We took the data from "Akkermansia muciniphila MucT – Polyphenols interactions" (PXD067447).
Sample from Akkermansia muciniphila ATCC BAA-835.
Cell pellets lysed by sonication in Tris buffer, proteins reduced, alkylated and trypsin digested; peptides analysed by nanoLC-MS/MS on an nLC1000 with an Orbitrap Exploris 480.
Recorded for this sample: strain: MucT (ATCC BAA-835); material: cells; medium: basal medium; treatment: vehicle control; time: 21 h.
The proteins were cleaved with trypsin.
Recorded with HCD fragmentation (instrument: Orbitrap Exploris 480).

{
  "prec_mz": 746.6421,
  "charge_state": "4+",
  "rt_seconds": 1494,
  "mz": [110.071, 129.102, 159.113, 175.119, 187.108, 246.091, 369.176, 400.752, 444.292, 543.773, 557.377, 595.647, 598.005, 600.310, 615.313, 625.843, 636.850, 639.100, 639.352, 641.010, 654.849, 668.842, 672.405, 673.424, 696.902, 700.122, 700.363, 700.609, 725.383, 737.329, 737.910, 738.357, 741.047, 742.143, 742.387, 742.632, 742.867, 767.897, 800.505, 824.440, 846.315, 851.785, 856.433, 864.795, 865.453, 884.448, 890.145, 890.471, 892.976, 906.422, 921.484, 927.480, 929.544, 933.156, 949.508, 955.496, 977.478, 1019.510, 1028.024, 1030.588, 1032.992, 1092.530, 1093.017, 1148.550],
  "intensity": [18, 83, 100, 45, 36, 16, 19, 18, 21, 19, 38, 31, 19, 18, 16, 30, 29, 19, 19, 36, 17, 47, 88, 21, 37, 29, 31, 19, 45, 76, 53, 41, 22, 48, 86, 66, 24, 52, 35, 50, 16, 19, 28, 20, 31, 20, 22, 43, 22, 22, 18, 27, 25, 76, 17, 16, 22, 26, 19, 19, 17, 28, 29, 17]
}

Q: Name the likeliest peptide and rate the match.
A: SVEDYHRAKLHIFDNQTEKDLAVVR [99%]

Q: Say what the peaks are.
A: 110.071 immonium H | 159.113 a2 | 175.119 y1 | 187.108 b2 | 400.752 y7²⁺ | 444.292 y4 | 543.773 b9²⁺ | 557.377 y5 | 595.647 y15³⁺ | 600.310 b10²⁺ | 636.850 y11²⁺ | 668.842 b11²⁺ | 672.405 y6 | 725.383 b12²⁺ | 742.143 precursor-H2O⁴⁺ | 742.387 precursor-NH3⁴⁺ | 742.632 precursor-NH3⁴⁺ isotope | 767.897 y13²⁺ | 800.505 y7 | 824.440 y14²⁺ | 851.785 y21³⁺ | 856.433 b14²⁺ | 884.448 y15-NH3²⁺ | 890.145 y22³⁺ | 892.976 y15²⁺ | 929.544 y8 | 933.156 y23³⁺ | 949.508 y16²⁺ | 977.478 b16²⁺ | 1030.588 y9 | 1092.530 b18²⁺

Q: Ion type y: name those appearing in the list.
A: y1, y4, y5, y6, y7, y8, y9, y11, y13, y14, y15, y16, y21, y22 and y23.

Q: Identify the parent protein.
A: UDP-N-acetylmuramoylalanine--D-glutamate ligase (murD, B2UPV8), residues 189 to 213.

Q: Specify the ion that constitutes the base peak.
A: Peak m/z 159.113 -> a2: the first 2 residues (SV), charge 1+, minus CO.

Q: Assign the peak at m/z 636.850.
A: The peak at m/z 636.850 is assigned to y11²⁺, which represents the last 11 residues (NQTEKDLAVVR), charge 2+.